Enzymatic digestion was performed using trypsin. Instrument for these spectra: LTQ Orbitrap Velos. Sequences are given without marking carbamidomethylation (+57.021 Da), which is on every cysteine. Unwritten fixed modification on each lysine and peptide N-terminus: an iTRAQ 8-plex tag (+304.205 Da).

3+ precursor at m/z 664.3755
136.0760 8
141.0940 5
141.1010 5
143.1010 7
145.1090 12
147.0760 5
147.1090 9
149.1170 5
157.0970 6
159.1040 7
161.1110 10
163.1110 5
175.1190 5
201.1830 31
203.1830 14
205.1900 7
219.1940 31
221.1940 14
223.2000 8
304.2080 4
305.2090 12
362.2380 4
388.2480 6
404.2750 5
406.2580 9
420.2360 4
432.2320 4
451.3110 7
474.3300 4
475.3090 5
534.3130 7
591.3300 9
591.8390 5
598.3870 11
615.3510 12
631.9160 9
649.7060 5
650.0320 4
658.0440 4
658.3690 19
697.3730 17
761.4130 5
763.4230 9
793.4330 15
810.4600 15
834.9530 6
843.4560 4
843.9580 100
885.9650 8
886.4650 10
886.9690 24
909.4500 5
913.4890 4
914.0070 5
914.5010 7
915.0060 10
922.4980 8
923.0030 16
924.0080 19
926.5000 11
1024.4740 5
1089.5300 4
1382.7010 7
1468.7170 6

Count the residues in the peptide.
The peptide is 12 residues long.

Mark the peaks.
136.0760 (imm Y); 305.2090 (intact tag); 406.2580 (b1); 534.3130 (b3); 591.3300 (b8++); 598.3870 (y2); 658.3690 (p-H2O+++); 697.3730 (b10++); 763.4230 (b5); 793.4330 (y11++); 810.4600 (y4); 909.4500 (b6-NH3); 926.5000 (b6)

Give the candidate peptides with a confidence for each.
TGATQYVRPDKF
Certainty: secure

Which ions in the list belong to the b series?
b1, b3, b5, b6, b8 and b10.

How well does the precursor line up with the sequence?
The calculated m/z comes out at 664.3772, for an error of -2.5 ppm.